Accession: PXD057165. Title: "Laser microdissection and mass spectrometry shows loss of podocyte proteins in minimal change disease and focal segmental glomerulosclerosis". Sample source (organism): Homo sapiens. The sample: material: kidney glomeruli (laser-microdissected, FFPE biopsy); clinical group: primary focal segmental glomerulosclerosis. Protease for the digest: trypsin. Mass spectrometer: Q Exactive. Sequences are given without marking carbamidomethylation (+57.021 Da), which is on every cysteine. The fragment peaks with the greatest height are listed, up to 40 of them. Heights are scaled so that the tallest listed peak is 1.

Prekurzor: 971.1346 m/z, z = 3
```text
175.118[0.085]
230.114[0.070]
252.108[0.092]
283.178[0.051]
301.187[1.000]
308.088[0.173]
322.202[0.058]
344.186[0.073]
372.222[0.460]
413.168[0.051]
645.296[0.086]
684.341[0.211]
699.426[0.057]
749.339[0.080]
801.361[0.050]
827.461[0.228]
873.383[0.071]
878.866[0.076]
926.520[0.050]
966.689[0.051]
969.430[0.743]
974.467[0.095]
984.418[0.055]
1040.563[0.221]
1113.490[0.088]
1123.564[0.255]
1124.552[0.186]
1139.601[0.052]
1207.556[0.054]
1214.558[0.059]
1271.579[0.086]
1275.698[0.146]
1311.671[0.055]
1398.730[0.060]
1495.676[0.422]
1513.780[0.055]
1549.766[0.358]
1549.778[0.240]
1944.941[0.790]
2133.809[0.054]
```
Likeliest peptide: NHKEEM(+15.99)SQLTGQNSGDVNVEINVAPGK - 90%
PTMs: oxidation on M6 | Formula: C119H195N37O46S | Error: +1.4 ppm | Intensity explained: 41% | Taxon: Homo sapiens | Measured neutral mass: 2910.382 Da
Assignments:
```text
175.118[0.085] unassigned
230.114[0.070] unassigned
252.108[0.092] b2
283.178[0.051] unassigned
301.187[1.000] y3
308.088[0.173] unassigned
322.202[0.058] unassigned
344.186[0.073] unassigned
372.222[0.460] y4
413.168[0.051] unassigned
645.296[0.086] unassigned
684.341[0.211] unassigned
699.426[0.057] unassigned
749.339[0.080] unassigned
801.361[0.050] unassigned
827.461[0.228] y8
873.383[0.071] unassigned
878.866[0.076] unassigned
926.520[0.050] y9
966.689[0.051] unassigned
969.430[0.743] unassigned
974.467[0.095] unassigned
984.418[0.055] b18-H2O++
1040.563[0.221] y10
1113.490[0.088] b9
1123.564[0.255] unassigned
1124.552[0.186] unassigned
1139.601[0.052] unassigned
1207.556[0.054] b11-CH4SO
1214.558[0.059] b10
1271.579[0.086] b11
1275.698[0.146] unassigned
1311.671[0.055] y13
1398.730[0.060] y14
1495.676[0.422] b13-H2O
1513.780[0.055] unassigned
1549.766[0.358] unassigned
1549.778[0.240] unassigned
1944.941[0.790] unassigned
2133.809[0.054] unassigned
```